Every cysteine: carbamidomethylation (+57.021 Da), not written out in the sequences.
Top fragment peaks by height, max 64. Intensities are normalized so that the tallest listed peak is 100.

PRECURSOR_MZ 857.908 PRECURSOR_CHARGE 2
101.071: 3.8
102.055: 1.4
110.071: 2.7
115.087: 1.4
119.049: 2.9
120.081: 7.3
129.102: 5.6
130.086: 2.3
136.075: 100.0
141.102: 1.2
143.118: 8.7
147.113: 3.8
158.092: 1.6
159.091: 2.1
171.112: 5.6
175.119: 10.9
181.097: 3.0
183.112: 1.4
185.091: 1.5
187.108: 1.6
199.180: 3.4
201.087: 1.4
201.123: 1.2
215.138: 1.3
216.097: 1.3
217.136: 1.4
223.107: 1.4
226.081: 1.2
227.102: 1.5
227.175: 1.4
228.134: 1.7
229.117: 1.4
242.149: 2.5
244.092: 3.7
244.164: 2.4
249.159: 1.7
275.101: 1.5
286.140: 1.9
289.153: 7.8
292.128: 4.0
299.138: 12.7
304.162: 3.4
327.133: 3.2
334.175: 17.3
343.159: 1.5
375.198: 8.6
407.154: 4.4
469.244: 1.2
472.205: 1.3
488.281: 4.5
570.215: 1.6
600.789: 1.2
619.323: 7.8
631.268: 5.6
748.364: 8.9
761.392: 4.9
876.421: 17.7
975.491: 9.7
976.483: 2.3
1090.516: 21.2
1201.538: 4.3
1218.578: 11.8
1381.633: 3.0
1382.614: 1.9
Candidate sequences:
1) GLYYQDVQEMLAER, near certain
Modified residues: none
Monoisotopic mass: 1713.8032 Da
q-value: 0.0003
Neutral mass: 1713.801 Da
Annotated peaks:
- 136.08: immonium Y
- 1090.52: y9
- 876.42: y7
- 334.18: b3
- 299.14: internal YY-CO
- 1218.58: y10
- 175.12: y1
- 975.49: y8
- 748.36: y6
- 143.12: a2
- 375.20: y3
- 619.32: y5
- 171.11: b2
- 488.28: y4
- 407.15: internal YQD
- 1201.54: y10-NH3
- 292.13: internal YQ
- 101.07: immonium Q
- 244.09: internal QD
- 304.16: y2
- 327.13: internal YY
- 1381.63: y11
- 228.13: internal VQ
- 570.22: internal YYQD
- 158.09: y1-NH3
- 343.16: internal QDV
- 201.09: internal AE
- 102.06: immonium E
- 472.21: internal DVQE
- 216.10: internal QD-CO
- 600.79: y10-H2O++

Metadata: Cleavage enzyme: trypsin. Run on Q Exactive. Where isotope peaks gave a fragment's charge, it was converted to its singly charged m/z.